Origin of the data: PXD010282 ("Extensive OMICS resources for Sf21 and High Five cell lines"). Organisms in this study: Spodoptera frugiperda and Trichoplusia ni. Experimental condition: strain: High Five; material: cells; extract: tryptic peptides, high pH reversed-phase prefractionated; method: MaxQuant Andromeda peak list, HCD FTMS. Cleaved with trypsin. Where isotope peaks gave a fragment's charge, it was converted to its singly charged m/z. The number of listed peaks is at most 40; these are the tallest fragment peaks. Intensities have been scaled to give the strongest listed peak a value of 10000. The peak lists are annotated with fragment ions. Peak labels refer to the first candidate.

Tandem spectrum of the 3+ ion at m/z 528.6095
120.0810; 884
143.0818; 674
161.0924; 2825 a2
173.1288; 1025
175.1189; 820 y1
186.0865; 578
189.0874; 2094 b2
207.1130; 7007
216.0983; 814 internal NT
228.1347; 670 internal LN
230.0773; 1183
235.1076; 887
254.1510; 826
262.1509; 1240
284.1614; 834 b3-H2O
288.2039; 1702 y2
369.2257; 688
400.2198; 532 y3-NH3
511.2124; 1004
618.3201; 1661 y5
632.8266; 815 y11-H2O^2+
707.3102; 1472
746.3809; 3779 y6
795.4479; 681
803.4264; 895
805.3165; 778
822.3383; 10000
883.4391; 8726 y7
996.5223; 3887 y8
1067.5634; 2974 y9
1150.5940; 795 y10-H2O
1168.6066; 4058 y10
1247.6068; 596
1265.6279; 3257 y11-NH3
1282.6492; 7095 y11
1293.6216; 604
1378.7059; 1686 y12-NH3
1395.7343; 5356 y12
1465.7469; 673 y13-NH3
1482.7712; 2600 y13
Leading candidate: TSLNTALHQNSELR
Confidence: confident
Mods: none
Formula: C65H110N22O24
Theoretical neutral mass: 1582.8063 Da
Intensity explained: 65%
Cleavages seen: 11 of 13
Protein match: Oxysterol-binding protein (LOC113493943, A0A7E5VHI8)
Protein positions: 1658-1671